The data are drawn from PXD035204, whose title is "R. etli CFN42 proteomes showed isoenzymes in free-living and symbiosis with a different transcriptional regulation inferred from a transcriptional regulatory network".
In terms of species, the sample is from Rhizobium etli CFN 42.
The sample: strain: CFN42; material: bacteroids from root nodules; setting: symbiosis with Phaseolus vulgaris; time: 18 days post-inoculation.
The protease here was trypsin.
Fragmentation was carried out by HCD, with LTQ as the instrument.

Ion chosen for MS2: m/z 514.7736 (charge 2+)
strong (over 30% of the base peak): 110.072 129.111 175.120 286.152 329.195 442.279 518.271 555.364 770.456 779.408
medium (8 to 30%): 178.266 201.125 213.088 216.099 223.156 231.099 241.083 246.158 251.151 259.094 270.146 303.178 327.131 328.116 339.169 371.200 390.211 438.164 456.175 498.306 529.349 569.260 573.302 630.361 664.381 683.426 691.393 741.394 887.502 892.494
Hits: {"EESQILPGR": "almost certain, 99%"}
Modified residues: none
Chemical formula: C43H73N13O16
Calculated monoisotopic mass: 1027.5298 Da
Precursor error: +2.7 ppm
Share of listed intensity explained: 50%
Protein match: Cell division protein FtsA (ftsA, Q2K6C7)
Residues: 46-54
Species: Rhizobium etli
Precursor neutral mass: 1027.533 Da
Order not fixed by the main ion series: P7-G8
Matched peaks:
- y1+, 175.120
- internal-SQ, 216.099
- a2+, 231.099
- b2-H2O+, 241.083
- b2+, 259.094
- b3-H2O+, 328.116
- y3+, 329.195
- y4+, 442.279
- b4-H2O+, 456.175
- y5+, 555.364
- b5-H2O+, 569.260
- y6+, 683.426
- y7+, 770.456
Probably mixed in: HIDYLVNR (2+, m/z 515.28): b2+ 251.151, y5+ 664.381, b6+ 741.394, y6+ 779.408, y7+ 892.494